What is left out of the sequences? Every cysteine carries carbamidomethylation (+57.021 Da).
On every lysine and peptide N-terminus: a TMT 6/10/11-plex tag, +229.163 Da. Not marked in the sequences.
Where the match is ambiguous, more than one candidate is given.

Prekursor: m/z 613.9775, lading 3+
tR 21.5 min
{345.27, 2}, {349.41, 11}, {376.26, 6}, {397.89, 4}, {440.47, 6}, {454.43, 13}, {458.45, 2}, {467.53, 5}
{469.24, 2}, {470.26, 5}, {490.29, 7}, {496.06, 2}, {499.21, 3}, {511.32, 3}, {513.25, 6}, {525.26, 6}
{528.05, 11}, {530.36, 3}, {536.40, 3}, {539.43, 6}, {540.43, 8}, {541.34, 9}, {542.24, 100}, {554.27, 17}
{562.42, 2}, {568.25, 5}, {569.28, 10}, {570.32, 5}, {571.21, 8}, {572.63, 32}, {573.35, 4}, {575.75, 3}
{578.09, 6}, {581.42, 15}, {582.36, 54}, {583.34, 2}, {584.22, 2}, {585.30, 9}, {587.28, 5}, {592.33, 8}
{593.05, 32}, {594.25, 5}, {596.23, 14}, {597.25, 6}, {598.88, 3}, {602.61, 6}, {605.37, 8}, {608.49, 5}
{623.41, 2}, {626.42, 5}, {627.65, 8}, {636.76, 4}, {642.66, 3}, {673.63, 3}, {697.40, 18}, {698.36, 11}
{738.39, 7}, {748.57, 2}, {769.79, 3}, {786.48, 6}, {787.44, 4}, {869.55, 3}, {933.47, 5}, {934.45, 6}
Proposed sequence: DSHQPIM(ox)CSYK
Reliability: 99%
Monoisotopic mass: 1838.9061 Da
Precursor mass error: +2.5 ppm
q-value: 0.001
Stretches of unproven order: S2-H3, P5-I6
Assignments:
m/z 572.63: y7^2
m/z 697.40: b4
m/z 454.43: b6^2
m/z 349.41: b4^2
m/z 528.05: b7^2
m/z 698.36: b4 M+1
m/z 569.28: b3
m/z 541.34: a3
m/z 786.48: y4
m/z 539.43: y2
m/z 376.26: y1
m/z 626.42: y3
m/z 933.47: y5
m/z 570.32: b3 M+1
m/z 345.27: b1

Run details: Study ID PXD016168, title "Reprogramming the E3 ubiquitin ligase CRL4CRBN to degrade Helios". Sample organism: Homo sapiens. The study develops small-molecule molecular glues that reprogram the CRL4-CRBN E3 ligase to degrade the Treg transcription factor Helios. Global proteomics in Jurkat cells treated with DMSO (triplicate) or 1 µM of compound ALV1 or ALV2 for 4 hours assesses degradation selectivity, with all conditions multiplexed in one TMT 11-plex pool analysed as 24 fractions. Recorded for this sample: run type: fraction series; strain: Jurkat; material: cells; health: T-cell acute lymphoblastic leukemia cell line; time: 4 hours; tmt channels: vehicle (DMSO) x3, ALV1 1 µM, ALV2 1 µM; fraction: 10. Proteolysis: trypsin. The measurements used Orbitrap Fusion Lumos as the mass spectrometer and CID for fragmentation. Fragment masses are of low resolution, good to about 0.5 m/z.